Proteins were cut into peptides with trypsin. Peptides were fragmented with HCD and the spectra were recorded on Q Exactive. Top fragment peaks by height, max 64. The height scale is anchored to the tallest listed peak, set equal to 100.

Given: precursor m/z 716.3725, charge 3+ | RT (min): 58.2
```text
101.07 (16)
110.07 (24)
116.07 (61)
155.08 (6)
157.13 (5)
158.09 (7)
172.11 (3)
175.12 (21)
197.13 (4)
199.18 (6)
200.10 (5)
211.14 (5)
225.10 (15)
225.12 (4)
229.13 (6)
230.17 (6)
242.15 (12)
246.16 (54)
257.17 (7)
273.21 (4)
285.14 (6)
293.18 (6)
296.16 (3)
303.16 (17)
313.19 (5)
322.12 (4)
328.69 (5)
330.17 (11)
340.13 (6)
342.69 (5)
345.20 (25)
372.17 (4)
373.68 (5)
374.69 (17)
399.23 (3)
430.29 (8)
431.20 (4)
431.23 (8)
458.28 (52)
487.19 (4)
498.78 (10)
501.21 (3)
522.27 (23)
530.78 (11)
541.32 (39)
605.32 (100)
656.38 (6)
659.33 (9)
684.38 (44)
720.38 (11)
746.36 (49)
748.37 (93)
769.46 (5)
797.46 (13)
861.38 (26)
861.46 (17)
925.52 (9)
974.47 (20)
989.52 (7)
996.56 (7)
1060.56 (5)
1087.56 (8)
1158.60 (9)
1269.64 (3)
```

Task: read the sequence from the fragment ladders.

The precursor sits at m/z 716.3725 with charge 3+, so the neutral mass is 2146.096 Da.

With water plus a proton (19.018) as the starting point, the y ladder from the C-terminus reads:
y1 175.12: +156.10 = R
y2 246.16: +71.04 = A
y4 522.27: +276.11 = a gap that may be E + F (this step gives no order)
y5 659.33: +137.06 = H
y6 746.36: +87.03 = S
y7 861.38: +115.02 = D
y8 974.47: +113.09 = L/I
y9 1087.56: +113.09 = L/I
y10 1158.60: +71.04 = A
Last y ion to MH+: 988.50 = a gap, not read here

Reading from the N-terminal end, the b series starts at a proton (1.007):
b1 345.20: +344.19 = D with the terminal +229.16
b2 458.28: +113.08 = L/I
b3 605.32: +147.04 = M(+15.99)
b4 748.37: +143.05 = E(+14.02)
b5 861.46: +113.09 = L/I
b6 989.52: +128.06 = Q
b7 1060.56: +71.04 = A

Sequence with mass gaps: (tmt)-DLM(ox)E(me)LQALLDSH[gap 276.11]AR. L stands for leucine or isoleucine, which have the same mass.

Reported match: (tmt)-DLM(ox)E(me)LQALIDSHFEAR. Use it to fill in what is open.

- FE: calculated 276.111, observed 276.11
Its calculated mass is 2146.093 Da, and the precursor gives 2146.096.

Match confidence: 90%
Fragment ions:
  605.32 b3
  748.37 b4
  246.16 y2
  458.28 b2
  746.36 y6
  684.38 b4-CH4SO
  541.32 b3-CH4SO
  861.38 y7
  345.20 b1
  110.07 imm. H
  522.27 y4
  175.12 y1
  974.47 y8
  861.46 b5
  101.07 imm. Q
  225.10 internal SH
  797.46 b5-CH4SO
  242.15 internal LQ
  330.17 y5(2+)
  720.38 a4
  659.33 y5
  925.52 b6-CH4SO
  1158.60 y10
  430.29 a2
  1087.56 y9
  158.09 y1-NH3
  996.56 b7-CH4SO
  989.52 b6
  340.13 internal DSH
  230.17 tag ion
  229.13 y2-NH3
  285.14 internal HF
  200.10 internal QA
  1060.56 b7
  313.19 internal LQA
  373.68 y6(2+)
  372.17 internal SHF
  322.12 internal DSH-H2O
  487.19 internal DSHF
  431.20 y7(2+)
  172.11 internal QA-CO
  501.21 internal SHFE